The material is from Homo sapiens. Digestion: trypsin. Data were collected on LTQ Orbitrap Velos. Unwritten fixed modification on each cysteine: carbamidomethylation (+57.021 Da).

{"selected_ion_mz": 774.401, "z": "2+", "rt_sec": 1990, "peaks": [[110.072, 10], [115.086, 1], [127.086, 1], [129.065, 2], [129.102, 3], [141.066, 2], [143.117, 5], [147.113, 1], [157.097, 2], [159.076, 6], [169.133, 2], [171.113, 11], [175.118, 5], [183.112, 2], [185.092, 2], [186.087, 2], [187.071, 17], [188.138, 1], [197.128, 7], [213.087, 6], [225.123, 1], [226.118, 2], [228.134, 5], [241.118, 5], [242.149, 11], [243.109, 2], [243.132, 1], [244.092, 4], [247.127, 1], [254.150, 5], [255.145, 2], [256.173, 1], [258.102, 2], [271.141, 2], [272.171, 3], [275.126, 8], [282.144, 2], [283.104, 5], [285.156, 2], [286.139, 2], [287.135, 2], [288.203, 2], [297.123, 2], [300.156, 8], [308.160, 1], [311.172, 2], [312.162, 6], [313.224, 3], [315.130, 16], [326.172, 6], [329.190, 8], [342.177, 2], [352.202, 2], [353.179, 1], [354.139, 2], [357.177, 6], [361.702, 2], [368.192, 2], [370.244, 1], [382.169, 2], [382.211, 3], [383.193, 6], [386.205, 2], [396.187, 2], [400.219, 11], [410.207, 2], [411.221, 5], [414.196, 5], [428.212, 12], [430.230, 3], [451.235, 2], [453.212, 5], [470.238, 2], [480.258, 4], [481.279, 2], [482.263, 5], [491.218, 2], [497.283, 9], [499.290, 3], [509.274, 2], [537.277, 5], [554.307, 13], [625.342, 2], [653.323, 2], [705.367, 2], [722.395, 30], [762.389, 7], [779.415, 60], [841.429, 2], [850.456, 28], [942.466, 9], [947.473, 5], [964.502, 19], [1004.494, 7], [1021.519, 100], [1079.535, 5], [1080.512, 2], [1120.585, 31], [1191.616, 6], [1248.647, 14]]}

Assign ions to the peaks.
129.065  int GA
129.102  int VG-CO
143.117  int IG-CO
157.097  int VG
159.076  a2
171.113  int IG
175.118  y1
186.087  int NA
187.071  b2
225.123  int EI-H2O
226.118  int AGP
228.134  int GAV
242.149  int IGA
243.109  int GNA
243.132  int EI
255.145  y2-NH3
271.141  int VGN
272.171  y2
282.144  b3-H2O
285.156  int GAVG
300.156  b3
329.190  y3
342.177  int AVGN
357.177  b4
400.219  a5
410.207  b5-H2O
428.212  b5
480.258  y5-NH3
497.283  y5
509.274  b6-H2O
537.277  y6-NH3
554.307  y6
625.342  y7
705.367  y8-NH3
722.395  y8
762.389  y9-NH3
779.415  y9
850.456  y10
947.473  y11-NH3
964.502  y11
1004.494  y12-NH3
1021.519  y12
1120.585  y13
1191.616  y14
1248.647  y15

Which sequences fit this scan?
GEIGAVGNAGPAGPAGPR
Confidence in the match: very strong, 99%
Competing matches: none

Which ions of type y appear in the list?
y1, y2, y3, y5, y6, y7, y8, y9, y10, y11, y12, y13, y14 and y15.

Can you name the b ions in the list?
b2, b3, b4 and b5.